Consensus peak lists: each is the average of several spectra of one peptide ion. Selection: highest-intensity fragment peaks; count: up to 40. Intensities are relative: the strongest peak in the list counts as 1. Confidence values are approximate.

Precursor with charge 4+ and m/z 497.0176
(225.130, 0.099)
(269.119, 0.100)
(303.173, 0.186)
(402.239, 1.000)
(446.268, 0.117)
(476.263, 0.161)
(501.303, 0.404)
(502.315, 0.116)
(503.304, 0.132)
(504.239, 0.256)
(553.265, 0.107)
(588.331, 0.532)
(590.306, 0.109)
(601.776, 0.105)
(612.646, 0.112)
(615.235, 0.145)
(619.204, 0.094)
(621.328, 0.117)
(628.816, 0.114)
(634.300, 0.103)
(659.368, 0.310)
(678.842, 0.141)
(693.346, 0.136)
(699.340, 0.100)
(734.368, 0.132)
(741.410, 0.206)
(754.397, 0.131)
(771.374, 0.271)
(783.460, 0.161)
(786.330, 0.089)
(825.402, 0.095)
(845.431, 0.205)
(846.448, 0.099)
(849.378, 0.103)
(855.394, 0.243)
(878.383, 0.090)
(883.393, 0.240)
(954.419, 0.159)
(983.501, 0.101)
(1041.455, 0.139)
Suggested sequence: ITTKPGGKPEMGEASVVQR (confident, 99%)
PTMs: none; Theoretical neutral mass: 1984.0412 Da; Matched intensity: 51%; Backbone bonds with an ion: 9 of 18; Stretches of unproven order: I1-K4, P5-K8, E10-M11, G12-E13, Q18-R19
Fragment matches:
- y2, 303.173
- y3, 402.239
- y4, 501.303
- y10^2+, 553.265
- y5, 588.331
- b12-H2O^2+, 590.306
- y11^2+, 601.776
- internal-PEMGEA, 615.235
- y6, 659.368
- b14^2+, 699.340
- y15^2+, 771.374
- b8, 783.460
- y8, 845.431
- y8 isotope, 846.448

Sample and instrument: Sample organism: Zea mays. Tandem mass spectra were obtained by CID.